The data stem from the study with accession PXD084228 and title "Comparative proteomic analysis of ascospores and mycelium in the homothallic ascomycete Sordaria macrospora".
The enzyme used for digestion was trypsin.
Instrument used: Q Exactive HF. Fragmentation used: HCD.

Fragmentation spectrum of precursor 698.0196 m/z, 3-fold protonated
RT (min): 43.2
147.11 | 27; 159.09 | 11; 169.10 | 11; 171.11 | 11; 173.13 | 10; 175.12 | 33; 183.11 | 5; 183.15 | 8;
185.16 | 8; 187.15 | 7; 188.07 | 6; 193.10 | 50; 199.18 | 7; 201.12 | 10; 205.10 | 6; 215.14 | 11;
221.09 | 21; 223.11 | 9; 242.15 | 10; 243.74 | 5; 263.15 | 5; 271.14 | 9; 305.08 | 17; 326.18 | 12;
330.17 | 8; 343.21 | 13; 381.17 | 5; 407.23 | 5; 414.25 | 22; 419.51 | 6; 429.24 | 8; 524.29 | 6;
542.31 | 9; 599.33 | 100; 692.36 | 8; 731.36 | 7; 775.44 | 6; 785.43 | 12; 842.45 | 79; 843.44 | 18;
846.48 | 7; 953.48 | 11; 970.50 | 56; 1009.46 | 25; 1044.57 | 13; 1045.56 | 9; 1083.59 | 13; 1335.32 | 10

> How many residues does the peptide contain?
A total of 20 residues.

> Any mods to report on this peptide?
Yes. On the peptide: oxidation on M6.

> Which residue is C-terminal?
Arginine (R)

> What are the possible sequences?
1. ITDVYM(ox)GNVLQGSVGQAPAR: almost certain, 99%

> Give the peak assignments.
175.12,y1
343.21,y3
414.25,y4
542.31,y5
599.33,y6
785.43,y8
842.45,y9
970.50,y10
1083.59,y11
215.14,b2
330.17,b3
429.24,b4
326.18,y3-NH3
953.48,y10-NH3
187.15,a2
169.10,int(AP)
242.15,int(LQ)
271.14,int(GNV)